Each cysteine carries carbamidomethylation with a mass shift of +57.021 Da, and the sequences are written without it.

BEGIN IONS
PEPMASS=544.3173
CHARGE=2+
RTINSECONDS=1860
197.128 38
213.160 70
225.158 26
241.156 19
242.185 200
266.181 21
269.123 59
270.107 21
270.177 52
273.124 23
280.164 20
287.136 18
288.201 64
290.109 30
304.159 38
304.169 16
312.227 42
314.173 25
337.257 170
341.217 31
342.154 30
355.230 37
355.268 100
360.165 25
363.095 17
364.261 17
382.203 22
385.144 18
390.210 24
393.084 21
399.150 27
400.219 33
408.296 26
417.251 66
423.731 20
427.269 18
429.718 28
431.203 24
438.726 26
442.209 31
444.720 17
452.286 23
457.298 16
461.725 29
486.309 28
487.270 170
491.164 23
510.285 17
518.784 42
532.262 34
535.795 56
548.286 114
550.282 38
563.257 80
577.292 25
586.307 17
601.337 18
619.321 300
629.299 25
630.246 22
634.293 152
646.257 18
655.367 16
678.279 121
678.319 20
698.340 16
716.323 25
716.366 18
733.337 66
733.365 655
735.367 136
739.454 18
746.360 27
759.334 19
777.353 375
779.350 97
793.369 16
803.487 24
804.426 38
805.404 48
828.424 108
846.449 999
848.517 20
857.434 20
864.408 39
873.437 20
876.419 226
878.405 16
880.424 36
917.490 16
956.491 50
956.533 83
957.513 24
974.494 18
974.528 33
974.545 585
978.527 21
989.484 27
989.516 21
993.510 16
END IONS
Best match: LKLNAMLER
Posterior probability: 0.99
Modifications: none
Theoretical neutral mass: 1086.6219 Da
Precursor error: -1.7 ppm
Intensity explained: 51%
Backbone bonds with an ion: 7 of 8
Taxon: Caulobacter vibrioides
Measured neutral mass: 1086.620 Da
Stretches of unproven order: E8-R9
Fragment matches:
ion	m/z
b2-NH3	225.158
b2	242.185
y2-NH3	287.136
y2	304.159
b3-H2O	337.257
b3	355.268
y3-NH3	400.219
y3	417.251
y7 2+	423.731
internal KLNA	427.269
b4-NH3	452.286
precursor-NH3 2+	535.795
y4	548.286
y5	619.321
y6	733.365
y7	846.449
y8-H2O	956.533
y8-NH3	957.513
y8	974.545
Looks chimeric with: VIVVDCDLR, charge 2, m/z 544.79; its peaks: b2 213.160, y2 288.201, b3 312.227, y4 563.257, y6 777.353, y7 876.419

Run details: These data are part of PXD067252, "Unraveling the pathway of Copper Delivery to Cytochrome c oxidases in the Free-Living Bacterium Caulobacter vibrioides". Sample: Caulobacter vibrioides NA1000. Enzyme: trypsin. Spectra were acquired on timsTOF Pro.